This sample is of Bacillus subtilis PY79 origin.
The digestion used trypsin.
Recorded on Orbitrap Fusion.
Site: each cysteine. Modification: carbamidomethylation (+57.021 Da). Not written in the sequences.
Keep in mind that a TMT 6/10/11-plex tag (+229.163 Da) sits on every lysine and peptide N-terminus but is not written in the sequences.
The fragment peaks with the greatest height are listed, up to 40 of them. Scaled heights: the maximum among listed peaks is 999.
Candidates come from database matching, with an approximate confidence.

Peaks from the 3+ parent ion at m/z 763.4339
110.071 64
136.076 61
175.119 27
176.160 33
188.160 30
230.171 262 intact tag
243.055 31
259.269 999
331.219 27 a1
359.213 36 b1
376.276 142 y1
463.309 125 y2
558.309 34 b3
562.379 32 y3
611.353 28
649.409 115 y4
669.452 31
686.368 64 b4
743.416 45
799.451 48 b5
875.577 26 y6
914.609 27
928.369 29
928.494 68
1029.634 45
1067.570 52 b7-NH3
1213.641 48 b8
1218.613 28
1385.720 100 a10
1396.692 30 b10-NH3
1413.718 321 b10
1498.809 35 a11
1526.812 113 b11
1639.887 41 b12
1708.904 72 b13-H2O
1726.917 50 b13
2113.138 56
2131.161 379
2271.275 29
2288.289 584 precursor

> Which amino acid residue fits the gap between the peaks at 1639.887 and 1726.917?
Difference 87.030, in line with serine (S) (residue mass 87.032).

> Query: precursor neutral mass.
Mass (neutral) 2287.280 Da, computed as (m/z − 1.00728) × 3.

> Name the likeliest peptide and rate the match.
1) EAQQIREEAEIISVSK, probability 99%